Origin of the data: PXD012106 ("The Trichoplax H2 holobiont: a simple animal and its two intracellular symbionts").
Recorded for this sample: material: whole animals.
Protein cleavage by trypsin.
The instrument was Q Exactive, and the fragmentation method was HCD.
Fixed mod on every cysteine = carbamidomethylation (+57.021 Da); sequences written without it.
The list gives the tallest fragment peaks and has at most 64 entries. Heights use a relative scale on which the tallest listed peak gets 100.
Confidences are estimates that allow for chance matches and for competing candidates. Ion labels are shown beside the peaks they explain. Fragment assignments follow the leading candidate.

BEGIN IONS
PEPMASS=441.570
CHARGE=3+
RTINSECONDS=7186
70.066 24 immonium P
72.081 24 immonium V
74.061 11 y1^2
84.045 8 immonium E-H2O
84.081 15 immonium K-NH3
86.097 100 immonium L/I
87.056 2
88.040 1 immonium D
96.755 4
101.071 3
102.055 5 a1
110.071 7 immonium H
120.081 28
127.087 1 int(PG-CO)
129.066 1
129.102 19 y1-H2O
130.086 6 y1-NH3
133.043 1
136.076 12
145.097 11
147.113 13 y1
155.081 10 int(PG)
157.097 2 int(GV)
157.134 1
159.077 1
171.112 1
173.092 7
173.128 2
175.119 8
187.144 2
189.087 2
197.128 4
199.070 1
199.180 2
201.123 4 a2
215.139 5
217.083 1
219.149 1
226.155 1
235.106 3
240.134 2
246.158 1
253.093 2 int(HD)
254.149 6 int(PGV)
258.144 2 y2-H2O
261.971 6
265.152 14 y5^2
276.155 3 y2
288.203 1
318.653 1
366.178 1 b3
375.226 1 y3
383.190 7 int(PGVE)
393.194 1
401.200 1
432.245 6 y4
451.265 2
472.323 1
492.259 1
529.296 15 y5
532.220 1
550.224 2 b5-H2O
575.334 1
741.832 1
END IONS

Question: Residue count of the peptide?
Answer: 12 amino acid residues.

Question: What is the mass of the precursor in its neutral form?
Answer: The calculation (m/z − 1.00728) × 3 returns 1321.688 Da.

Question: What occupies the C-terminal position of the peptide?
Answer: K, lysine.

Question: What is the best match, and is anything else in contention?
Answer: EVHDSLLPGVEK
Probability correct: 99%
Next best: n/a

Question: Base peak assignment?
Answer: Ion immonium L/I is the peak at m/z 86.097: the immonium ion of leucine or isoleucine.

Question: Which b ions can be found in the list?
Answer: b3.

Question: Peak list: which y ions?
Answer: y1, y2, y3, y4 and y5.

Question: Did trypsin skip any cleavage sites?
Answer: It has none.